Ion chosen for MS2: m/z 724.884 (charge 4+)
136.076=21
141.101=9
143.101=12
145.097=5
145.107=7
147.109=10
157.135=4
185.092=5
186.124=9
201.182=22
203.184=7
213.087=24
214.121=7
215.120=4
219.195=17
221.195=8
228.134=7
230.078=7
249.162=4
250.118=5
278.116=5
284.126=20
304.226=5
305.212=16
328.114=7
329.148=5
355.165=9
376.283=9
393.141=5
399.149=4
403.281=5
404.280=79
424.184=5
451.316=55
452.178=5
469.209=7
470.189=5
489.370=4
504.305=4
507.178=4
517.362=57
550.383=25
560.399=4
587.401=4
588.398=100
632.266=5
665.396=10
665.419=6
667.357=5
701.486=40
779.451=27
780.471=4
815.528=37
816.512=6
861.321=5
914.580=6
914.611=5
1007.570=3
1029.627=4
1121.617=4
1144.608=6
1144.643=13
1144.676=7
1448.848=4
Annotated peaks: 451.316 [y1 +K(+304.21)], 550.383 [y2 +V], 665.419 [y3 +D], 779.451 [y4 +N], 1007.570 [y6 +DI], 1121.617 [y7 +N], 404.280 [b1 +(+304.21)-V], 517.362 [b2 +I], 588.398 [b3 +A], 701.486 [b4 +I], 815.528 [b5 +N], 914.611 [b6 +V], 1029.627 [b7 +D], 1144.643 [b8 +D], 376.283 [a1], 489.370 [a2], 560.399 [a3], 185.092 [int(DP-CO)], 213.087 [int(DP)], 228.134 [int(IN)], 230.078 [int(ND)], 250.118 [int(NY-CO)], 278.116 [int(NY)], 284.126 [int(PDA)], 328.114 [int(DDP)], 329.148 [int(NVD)], 393.141 [int(YND)], 399.149 [int(DPDA)], 632.266 [int(PDAANY)], 136.076 [Imm-Y], 305.212 [tag ion]
Leading candidate: (+304.21)-VIAINVDDPDAANYNDINDVK(+304.21) - very strong
PTMs: an iTRAQ 8-plex tag on the N-terminus and an iTRAQ 8-plex tag on K21; Elemental formula: C112[13C]14H202N32[15N]2O43; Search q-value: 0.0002; Protein's organism: Felis catus; Precursor neutral mass: 2895.507 Da

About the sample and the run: The sample analysed here came from Felis catus. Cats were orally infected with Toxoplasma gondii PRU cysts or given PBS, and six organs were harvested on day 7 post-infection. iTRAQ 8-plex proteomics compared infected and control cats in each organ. Sample details: time: 7 days post-infection. The protease here was trypsin. The mass spectrometer used for acquisition was TripleTOF 5600.